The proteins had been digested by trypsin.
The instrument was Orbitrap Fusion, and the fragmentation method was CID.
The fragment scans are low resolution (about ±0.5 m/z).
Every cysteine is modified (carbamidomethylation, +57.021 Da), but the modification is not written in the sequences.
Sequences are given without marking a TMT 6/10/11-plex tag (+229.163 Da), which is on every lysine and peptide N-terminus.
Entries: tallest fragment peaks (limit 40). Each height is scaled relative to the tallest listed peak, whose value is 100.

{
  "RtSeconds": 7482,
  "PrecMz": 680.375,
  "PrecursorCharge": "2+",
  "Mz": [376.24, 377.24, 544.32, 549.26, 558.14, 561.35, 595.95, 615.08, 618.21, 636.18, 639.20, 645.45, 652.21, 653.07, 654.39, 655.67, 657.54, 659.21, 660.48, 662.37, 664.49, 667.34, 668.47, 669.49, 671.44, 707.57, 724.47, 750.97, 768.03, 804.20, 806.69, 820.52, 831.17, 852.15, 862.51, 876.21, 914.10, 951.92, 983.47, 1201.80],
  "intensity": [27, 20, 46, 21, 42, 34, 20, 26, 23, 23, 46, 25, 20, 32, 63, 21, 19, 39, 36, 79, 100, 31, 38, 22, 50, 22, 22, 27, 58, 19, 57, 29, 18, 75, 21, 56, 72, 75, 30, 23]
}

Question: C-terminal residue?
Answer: R, that is, arginine.

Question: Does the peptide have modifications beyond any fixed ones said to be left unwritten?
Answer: No, nothing to report.

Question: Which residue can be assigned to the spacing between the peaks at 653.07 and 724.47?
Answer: Peak-to-peak difference 71.40; matches alanine (A), residue mass 71.04.

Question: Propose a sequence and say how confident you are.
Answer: {"FYIAQWFR": 0.98}

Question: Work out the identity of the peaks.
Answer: 636.18 [y4] | 820.52 [y6] | 983.47 [y7] | 653.07 [b3] | 724.47 [b4] | 852.15 [b5] | 618.21 [y4-H2O] | 671.44 [parent-H2O^2]

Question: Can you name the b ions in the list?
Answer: b3, b4 and b5.